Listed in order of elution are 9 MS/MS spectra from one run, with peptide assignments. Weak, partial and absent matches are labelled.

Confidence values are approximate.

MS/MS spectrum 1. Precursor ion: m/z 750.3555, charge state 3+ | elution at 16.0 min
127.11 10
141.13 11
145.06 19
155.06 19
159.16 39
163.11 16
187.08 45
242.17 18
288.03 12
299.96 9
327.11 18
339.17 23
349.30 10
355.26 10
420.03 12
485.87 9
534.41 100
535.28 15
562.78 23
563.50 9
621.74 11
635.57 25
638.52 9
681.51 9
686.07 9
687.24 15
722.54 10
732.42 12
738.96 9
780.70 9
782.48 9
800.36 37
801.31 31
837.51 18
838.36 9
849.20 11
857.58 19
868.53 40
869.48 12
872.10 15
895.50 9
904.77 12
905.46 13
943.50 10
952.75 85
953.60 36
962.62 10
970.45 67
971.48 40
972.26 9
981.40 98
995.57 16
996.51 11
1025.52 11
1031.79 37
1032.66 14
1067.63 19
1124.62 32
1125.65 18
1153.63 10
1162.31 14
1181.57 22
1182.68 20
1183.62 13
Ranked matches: no peptide assigned

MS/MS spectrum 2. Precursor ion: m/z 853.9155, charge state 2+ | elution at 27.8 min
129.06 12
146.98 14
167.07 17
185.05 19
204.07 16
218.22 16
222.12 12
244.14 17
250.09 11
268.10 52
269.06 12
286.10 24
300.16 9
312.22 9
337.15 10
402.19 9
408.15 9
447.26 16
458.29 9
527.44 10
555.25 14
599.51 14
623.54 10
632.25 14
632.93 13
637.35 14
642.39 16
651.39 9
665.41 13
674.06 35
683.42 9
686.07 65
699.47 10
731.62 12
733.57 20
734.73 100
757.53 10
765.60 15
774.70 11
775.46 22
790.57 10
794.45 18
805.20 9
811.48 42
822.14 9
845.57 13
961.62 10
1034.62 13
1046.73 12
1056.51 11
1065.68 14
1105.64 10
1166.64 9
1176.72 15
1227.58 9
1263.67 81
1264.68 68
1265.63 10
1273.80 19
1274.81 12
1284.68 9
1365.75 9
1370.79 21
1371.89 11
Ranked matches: {"SAPSTPTGTLEFAGGDAK": 0.99}
PTMs: none
Molecular formula: C73H115N19O28
Source protein: AHNAK nucleoprotein (Ahnak, E9Q616)
Position in protein: 5563-5580
Protein's organism: Mus musculus
Specificity: one end was not made by the enzyme
Assignments: y2 = 218.22 | y5 = 447.26 | y7 = 665.41 | y8 = 794.45 | y11 = 1065.68 | y12 = 1166.64 | y13 = 1263.67 | b7 = 642.39 | b8 = 699.47 | y1-H2O = 129.06 | y14-H2O++ = 674.06 | y13 M+1 = 1264.68

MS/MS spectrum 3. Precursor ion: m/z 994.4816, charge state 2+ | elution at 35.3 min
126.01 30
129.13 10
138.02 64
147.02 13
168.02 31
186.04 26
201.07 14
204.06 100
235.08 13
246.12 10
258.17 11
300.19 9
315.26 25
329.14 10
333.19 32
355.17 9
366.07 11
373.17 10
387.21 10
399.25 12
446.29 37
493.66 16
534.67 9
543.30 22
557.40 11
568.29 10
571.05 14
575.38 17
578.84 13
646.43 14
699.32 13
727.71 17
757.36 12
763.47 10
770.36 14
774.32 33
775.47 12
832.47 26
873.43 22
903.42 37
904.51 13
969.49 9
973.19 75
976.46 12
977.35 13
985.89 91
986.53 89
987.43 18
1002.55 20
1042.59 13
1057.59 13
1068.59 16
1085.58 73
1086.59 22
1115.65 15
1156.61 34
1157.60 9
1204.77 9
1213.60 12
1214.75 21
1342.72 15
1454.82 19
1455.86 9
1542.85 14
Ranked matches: unidentified

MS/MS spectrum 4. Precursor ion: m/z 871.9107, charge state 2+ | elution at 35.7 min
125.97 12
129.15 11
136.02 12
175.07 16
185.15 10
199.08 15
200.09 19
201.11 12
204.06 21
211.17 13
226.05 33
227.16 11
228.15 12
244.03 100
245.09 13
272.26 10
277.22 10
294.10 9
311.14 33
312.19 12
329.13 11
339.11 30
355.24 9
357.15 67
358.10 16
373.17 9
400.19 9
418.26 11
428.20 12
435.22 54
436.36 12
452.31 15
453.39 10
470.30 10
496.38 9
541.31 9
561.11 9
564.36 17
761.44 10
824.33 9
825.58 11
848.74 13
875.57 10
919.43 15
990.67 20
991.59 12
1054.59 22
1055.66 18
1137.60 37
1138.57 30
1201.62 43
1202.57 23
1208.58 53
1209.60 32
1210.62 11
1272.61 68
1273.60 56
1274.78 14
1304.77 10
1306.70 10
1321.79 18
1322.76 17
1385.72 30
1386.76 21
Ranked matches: {"ENIIAFDDM[Oxidation]IEPYR at M+1": 0.99}
PTMs: oxidation on M9
Molecular formula: C77H116N18O26S
Source protein: Solute carrier family 12 member 2 (Slc12a2, P55012)
Position in protein: 1092-1105
Protein's organism: Mus musculus
Assignments: y1 = 175.07 | y3 = 435.22 | y4 = 564.36 | y6 = 824.33 | y8 = 1054.59 | y9 = 1201.62 | y10 = 1272.61 | y11 = 1385.72 | b2 = 244.03 | b3 = 357.15 | b4 = 470.30 | b5 = 541.31 | y3-NH3 = 418.26 | b2-H2O = 226.05 | b3-H2O = 339.11 | b4-H2O = 452.31 | a3 = 329.13 | imm. Y = 136.02 | b3 M+1 = 358.10 | y3 M+1 = 436.36 | y8 M+1 = 1055.66 | y9 M+1 = 1202.57 | y10 M+1 = 1273.60

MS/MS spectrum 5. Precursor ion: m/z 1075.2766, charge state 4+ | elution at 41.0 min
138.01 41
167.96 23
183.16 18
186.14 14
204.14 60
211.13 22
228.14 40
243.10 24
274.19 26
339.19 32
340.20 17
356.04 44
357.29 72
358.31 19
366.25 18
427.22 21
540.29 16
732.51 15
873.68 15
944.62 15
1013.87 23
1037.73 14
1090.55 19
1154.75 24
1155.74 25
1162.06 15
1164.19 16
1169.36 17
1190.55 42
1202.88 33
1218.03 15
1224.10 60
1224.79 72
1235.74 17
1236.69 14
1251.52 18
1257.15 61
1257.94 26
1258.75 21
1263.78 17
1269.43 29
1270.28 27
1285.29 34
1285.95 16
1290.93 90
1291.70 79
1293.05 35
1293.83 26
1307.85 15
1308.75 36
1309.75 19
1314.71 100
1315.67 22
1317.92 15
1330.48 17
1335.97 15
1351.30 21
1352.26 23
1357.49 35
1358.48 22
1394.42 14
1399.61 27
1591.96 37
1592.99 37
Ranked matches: {"LNQATVTSNRPGLFYGQCSEICGSNHSFMPIVLEM[Oxidation]VPLK at M+1": 0.20, "LNQATVTSN[Deamidated]RPGLFYGQCSEICGSNHSFMPIVLEM[Oxidation]VPLK": 0.10}
Assignments (first sequence): y3 = 357.29 | y6 = 732.51 | y8 = 944.62 | y10 = 1154.75 | y24++ = 1317.92 | y25++ = 1399.61 | y32+++ = 1190.55 | y35+++ = 1290.93 | y37+++ = 1357.49 | b2 = 228.14 | b3 = 356.04 | b4 = 427.22 | y2-NH3 = 243.10 | b2-NH3 = 211.13 | y3-H2O or b3-NH3 = 339.19 | y36+++ or b36+++ = 1314.71 | y3 M+1 = 358.31

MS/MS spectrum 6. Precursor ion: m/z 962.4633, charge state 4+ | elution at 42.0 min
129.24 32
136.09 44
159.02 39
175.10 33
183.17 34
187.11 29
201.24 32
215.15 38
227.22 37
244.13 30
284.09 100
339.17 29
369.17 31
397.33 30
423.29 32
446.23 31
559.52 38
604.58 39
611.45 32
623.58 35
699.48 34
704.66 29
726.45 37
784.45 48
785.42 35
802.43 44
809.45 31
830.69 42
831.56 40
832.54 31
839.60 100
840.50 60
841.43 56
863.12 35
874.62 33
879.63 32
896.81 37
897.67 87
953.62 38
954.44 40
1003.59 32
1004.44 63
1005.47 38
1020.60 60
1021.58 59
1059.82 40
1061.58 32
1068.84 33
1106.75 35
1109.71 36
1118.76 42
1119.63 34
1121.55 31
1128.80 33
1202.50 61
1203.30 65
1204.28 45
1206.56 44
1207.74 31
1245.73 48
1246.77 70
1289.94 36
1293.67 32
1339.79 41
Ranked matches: {"KCPDYTCPITFSSPADITILLDSSASVGSHNFETTK at M+1": 0.90}
PTMs: none
Molecular formula: C168H261N41O58S2
Source protein: Collagen alpha-1(VI) chain (Col6a1, Q04857)
Position in protein: 811-846
Protein's organism: Mus musculus
Assignments: y9 = 1020.60 | y11 = 1206.56 | y18++ = 953.62 | y19++ = 1004.44 | y23++ = 1202.50 | y24++ = 1245.73 | y1-H2O = 129.24 | b7-H2O++ = 397.33 | imm. Y = 136.09 | y11 M+1 = 1207.74

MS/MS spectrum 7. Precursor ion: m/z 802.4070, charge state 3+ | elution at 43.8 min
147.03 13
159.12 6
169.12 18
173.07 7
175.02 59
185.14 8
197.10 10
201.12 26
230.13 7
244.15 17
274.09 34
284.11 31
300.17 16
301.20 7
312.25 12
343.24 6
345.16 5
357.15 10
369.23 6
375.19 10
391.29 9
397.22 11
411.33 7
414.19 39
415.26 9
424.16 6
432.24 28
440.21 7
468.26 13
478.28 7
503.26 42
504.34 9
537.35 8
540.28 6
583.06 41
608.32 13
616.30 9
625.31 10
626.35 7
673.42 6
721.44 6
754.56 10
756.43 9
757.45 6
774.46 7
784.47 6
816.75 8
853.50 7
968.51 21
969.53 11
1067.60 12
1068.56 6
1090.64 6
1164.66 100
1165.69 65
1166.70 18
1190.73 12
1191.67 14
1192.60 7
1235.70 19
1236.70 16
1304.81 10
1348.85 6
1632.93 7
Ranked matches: {"[Carbamyl]-MVTGALGTPADLAPVDVEFSFPK": 0.90}
PTMs: carbamylation on the N-terminus
Molecular formula: C109H169N25O34S
Source protein: Periaxin (Prx, O55103)
Position in protein: 140-162
Protein's organism: Mus musculus
Assignments: y2 = 244.15 | y3 = 391.29 | y4 = 478.28 | y5 = 625.31 | y6 = 754.56 | y8 = 968.51 | y9 = 1067.60 | y10 = 1164.66 | y10++ = 583.06 | y11 = 1235.70 | y12 = 1348.85 | y15++ = 816.75 | b1 = 175.02 | b2 = 274.09 | b3 = 375.19 | b4 = 432.24 | b5 = 503.26 | b6 = 616.30 | b7 = 673.42 | b8 = 774.46 | y5-NH3 = 608.32 | b3-H2O = 357.15 | b4-H2O = 414.19 | b8-H2O = 756.43 | y1 or a1 = 147.03 | b4-H2O M+1 = 415.26 | b5 M+1 = 504.34 | y8 M+1 = 969.53 | y9 M+1 = 1068.56 | y10 M+1 = 1165.69 | y11 M+1 = 1236.70

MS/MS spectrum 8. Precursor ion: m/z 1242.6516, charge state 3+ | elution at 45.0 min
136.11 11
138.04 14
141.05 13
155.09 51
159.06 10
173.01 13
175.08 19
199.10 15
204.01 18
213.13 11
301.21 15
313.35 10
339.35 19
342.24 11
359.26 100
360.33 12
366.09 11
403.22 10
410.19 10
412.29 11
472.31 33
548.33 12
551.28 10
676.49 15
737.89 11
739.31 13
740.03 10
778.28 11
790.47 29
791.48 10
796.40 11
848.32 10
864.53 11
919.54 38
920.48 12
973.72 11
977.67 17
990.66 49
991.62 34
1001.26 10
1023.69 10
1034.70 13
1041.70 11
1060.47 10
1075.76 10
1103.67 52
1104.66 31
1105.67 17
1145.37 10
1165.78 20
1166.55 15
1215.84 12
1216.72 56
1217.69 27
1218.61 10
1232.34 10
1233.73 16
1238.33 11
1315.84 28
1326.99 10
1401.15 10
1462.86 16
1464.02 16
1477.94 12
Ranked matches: {"LISMAYGQIGMIQALGGFFTYFVILAENGFLPSR at M+1": 0.90}
PTMs: none
Molecular formula: C176H266N40O45S2
Source protein: Sodium/potassium-transporting ATPase subunit alpha-2 (Atp1a2, Q6PIE5)
Position in protein: 846-879
Protein's organism: Mus musculus
Assignments: y1 = 175.08 | y3 = 359.26 | y4 = 472.31 | y6 = 676.49 | y7 = 790.47 | y8 = 919.54 | y9 = 990.66 | y10 = 1103.67 | y11 = 1216.72 | y12 = 1315.84 | y13 = 1462.86 | b8 = 864.53 | b9 = 977.67 | b10 = 1034.70 | b11 = 1165.78 | b14 = 1477.94 | y3-NH3 = 342.24 | b20-H2O++ = 1041.70 | imm. Y = 136.11 | y3 M+1 = 360.33 | y7 M+1 = 791.48 | y8 M+1 = 920.48 | y9 M+1 = 991.62 | y10 M+1 = 1104.66 | y11 M+1 = 1217.69 | y13 M+1 = 1464.02

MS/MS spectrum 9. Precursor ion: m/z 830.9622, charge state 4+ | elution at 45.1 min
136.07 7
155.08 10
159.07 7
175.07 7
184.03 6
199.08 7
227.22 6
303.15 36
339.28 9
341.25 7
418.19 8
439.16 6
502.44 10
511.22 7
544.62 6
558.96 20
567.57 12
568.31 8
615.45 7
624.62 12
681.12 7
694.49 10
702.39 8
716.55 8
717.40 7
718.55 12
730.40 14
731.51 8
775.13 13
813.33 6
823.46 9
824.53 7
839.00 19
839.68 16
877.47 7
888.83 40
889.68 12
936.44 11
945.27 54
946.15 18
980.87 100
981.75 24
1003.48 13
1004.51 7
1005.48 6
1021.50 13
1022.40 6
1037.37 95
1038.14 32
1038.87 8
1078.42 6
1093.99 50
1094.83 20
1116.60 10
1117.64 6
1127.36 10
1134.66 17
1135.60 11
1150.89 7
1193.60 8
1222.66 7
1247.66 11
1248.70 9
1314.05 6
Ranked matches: {"YHTGSLAFGSLILAIVQIIRVMLEYLDQR at M+1": 0.98}
PTMs: none
Molecular formula: C153H247N39O41S
Source protein: Choline transporter-like protein 2 (Slc44a2, Q8BY89)
Position in protein: 500-528
Protein's organism: Mus musculus
Assignments: y1 = 175.07 | y2 = 303.15 | y3 = 418.19 | y5 = 694.49 | y6 = 823.46 | y7 = 936.44 | y11++ = 718.55 | y12++ = 775.13 | y13++ = 839.00 | y14++ = 888.83 | y15++ = 945.27 | y16++ = 980.87 | y17++ = 1037.37 | y18++ = 1093.99 | y20++ = 1193.60 | b7 = 730.40 | b8 = 877.47 | b8++ = 439.16 | b10 = 1021.50 | b10++ = 511.22 | b11 = 1134.66 | b12 = 1247.66 | b13++ = 681.12 | b14++ = 716.55 | b21++ = 1127.36 | b24++ = 1314.05 | b10-H2O = 1003.48 | b11-H2O = 1116.60 | a7 = 702.39 | b12++ or y15-H2O+++ = 624.62 | b7 M+1 = 731.51 | b10-H2O M+1 = 1004.51 | b10 M+1 = 1022.40 | b11-H2O M+1 = 1117.64 | b11 M+1 = 1135.60 | b12 M+1 = 1248.70

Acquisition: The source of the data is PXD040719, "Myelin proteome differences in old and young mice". The sample was prepared from Mus musculus. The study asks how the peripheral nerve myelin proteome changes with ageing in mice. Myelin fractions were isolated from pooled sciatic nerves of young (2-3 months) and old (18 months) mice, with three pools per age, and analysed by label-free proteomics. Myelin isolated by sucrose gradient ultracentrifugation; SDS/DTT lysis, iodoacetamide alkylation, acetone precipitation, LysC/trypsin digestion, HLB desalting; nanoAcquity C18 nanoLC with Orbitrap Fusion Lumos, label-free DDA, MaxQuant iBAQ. Sample conditions: strain: C57BL/6J; material: sciatic nerve myelin fraction (pooled nerves); extract: myelin isolated by sucrose gradient ultracentrifugation. Enzyme used for proteolysis: trypsin. Fragmentation was carried out by HCD, with Orbitrap Fusion Lumos as the instrument. Fragment masses are of low resolution, good to about 0.5 m/z.